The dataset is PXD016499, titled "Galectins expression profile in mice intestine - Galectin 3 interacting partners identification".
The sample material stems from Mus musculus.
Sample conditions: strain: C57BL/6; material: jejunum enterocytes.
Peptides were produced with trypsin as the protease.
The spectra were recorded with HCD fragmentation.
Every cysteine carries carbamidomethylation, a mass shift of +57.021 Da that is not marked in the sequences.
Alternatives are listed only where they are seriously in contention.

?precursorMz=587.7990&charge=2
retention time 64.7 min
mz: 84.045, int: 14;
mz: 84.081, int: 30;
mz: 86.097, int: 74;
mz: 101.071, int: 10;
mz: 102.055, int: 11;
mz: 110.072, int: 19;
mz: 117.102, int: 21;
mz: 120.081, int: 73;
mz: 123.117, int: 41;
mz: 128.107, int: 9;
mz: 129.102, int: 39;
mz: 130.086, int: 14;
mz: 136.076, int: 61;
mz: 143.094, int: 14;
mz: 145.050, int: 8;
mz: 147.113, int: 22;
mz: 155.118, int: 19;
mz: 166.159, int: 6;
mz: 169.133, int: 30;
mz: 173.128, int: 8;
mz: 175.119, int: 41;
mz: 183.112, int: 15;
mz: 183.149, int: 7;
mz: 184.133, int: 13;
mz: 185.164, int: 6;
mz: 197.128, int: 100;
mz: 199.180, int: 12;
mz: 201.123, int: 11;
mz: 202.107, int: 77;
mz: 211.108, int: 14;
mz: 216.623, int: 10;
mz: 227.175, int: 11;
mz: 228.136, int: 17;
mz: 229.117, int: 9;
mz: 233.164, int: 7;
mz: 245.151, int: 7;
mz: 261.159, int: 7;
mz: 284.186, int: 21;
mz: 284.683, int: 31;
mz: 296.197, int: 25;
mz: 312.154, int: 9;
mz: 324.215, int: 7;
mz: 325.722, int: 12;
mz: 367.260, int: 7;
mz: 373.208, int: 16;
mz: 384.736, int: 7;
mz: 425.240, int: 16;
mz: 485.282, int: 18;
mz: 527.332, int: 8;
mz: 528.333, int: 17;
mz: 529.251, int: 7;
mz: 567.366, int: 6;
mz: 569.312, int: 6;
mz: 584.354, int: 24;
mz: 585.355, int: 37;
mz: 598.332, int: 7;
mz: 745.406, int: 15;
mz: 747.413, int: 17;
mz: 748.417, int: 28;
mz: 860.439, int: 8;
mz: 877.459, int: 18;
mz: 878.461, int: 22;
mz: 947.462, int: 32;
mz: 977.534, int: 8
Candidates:
#1 VQSDFIYFR, 0.99
Theoretical neutral mass: 1173.5819 Da
Share of listed intensity explained: 30%
Bond coverage: 5 of 8
Taxon: Mus musculus
Neutral mass: 1173.583 Da
Order not fixed by the main ion series: V1-Q2, I6-F8
Assignments:
mz: 84.045, int: 14 = Imm-Q-NH3;
mz: 84.081, int: 30 = none;
mz: 86.097, int: 74 = Imm-L/I;
mz: 101.071, int: 10 = Imm-Q;
mz: 102.055, int: 11 = none;
mz: 110.072, int: 19 = none;
mz: 117.102, int: 21 = none;
mz: 120.081, int: 73 = Imm-F;
mz: 123.117, int: 41 = none;
mz: 128.107, int: 9 = none;
mz: 129.102, int: 39 = none;
mz: 130.086, int: 14 = none;
mz: 136.076, int: 61 = Imm-Y;
mz: 143.094, int: 14 = none;
mz: 145.050, int: 8 = none;
mz: 147.113, int: 22 = none;
mz: 155.118, int: 19 = none;
mz: 166.159, int: 6 = none;
mz: 169.133, int: 30 = none;
mz: 173.128, int: 8 = none;
mz: 175.119, int: 41 = y1;
mz: 183.112, int: 15 = none;
mz: 183.149, int: 7 = none;
mz: 184.133, int: 13 = none;
mz: 185.164, int: 6 = none;
mz: 197.128, int: 100 = none;
mz: 199.180, int: 12 = none;
mz: 201.123, int: 11 = none;
mz: 202.107, int: 77 = none;
mz: 211.108, int: 14 = b2-NH3;
mz: 216.623, int: 10 = none;
mz: 227.175, int: 11 = none;
mz: 228.136, int: 17 = b2;
mz: 229.117, int: 9 = none;
mz: 233.164, int: 7 = none;
mz: 245.151, int: 7 = none;
mz: 261.159, int: 7 = none;
mz: 284.186, int: 21 = none;
mz: 284.683, int: 31 = none;
mz: 296.197, int: 25 = none;
mz: 312.154, int: 9 = none;
mz: 324.215, int: 7 = none;
mz: 325.722, int: 12 = none;
mz: 367.260, int: 7 = none;
mz: 373.208, int: 16 = y5++;
mz: 384.736, int: 7 = none;
mz: 425.240, int: 16 = none;
mz: 485.282, int: 18 = none;
mz: 527.332, int: 8 = none;
mz: 528.333, int: 17 = none;
mz: 529.251, int: 7 = y8-H2O++;
mz: 567.366, int: 6 = none;
mz: 569.312, int: 6 = none;
mz: 584.354, int: 24 = none;
mz: 585.355, int: 37 = none;
mz: 598.332, int: 7 = y4;
mz: 745.406, int: 15 = y5;
mz: 747.413, int: 17 = none;
mz: 748.417, int: 28 = none;
mz: 860.439, int: 8 = y6;
mz: 877.459, int: 18 = none;
mz: 878.461, int: 22 = none;
mz: 947.462, int: 32 = y7;
mz: 977.534, int: 8 = none